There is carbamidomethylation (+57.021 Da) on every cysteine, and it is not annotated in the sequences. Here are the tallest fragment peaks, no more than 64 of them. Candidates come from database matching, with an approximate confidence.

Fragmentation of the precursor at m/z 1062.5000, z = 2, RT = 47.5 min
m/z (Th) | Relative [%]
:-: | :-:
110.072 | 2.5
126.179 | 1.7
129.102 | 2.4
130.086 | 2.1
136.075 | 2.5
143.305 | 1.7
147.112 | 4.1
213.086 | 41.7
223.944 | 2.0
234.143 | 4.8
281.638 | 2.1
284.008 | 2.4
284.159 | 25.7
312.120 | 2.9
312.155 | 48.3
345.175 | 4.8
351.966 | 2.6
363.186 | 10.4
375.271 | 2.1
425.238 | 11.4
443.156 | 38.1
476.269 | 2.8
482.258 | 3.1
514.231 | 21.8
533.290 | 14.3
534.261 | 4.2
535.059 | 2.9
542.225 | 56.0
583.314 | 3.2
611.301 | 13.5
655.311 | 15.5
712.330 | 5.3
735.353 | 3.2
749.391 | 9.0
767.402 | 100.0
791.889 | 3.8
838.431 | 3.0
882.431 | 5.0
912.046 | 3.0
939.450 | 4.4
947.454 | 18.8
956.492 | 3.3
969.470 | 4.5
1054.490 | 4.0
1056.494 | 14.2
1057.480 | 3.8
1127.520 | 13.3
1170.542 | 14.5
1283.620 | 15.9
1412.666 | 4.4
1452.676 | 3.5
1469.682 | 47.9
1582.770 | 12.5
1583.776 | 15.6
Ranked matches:
* [Acetyl]-GMPDVLGELNSSDPHGIESK	very strong, 99%
Mods: acetylation on the N-terminus
Chemical formula: C89H142N24O34S
Matched intensity: 86%
Source protein: Transcription factor RelB (RELB, Q01201)
Protein positions: 414-433
Stretches of unproven order: G1-M2, P3-D4, P14-H15
Annotated peaks: y1 +K = 147.112 | y2 +S = 234.143 | y3 +E = 363.186 | y4 +I = 476.269 | y5 +G = 533.290 | y7 +PH = 767.402 | y8 +D = 882.431 | y9 +S = 969.470 | y10 +S = 1056.494 | y11 +N = 1170.542 | y12 +L = 1283.620 | y13 +E = 1412.666 | y14 +G = 1469.682 | y14++ = 735.353 | y15 +L = 1582.770 | y15++ = 791.889 | y18++ +PDV = 947.454 | b4 = 443.156 | b5 +V = 542.225 | b6 +L = 655.311 | b7 +G = 712.330 | y1-H2O = 129.102 | y1-NH3 = 130.086 | y3-H2O = 345.175 | y7-H2O = 749.391 | y14-NH3 = 1452.676 | a5 = 514.231 | internal-PD = 213.086 | internal-PDV = 312.155 | internal-PDVL = 425.238 | internal-PDVLG = 482.258 | internal-PDVLGE = 611.301 | Imm-H = 110.072 | y15 iso1 = 1583.776

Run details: The material is from Homo sapiens. Digested with trypsin. Fragmentation used: HCD.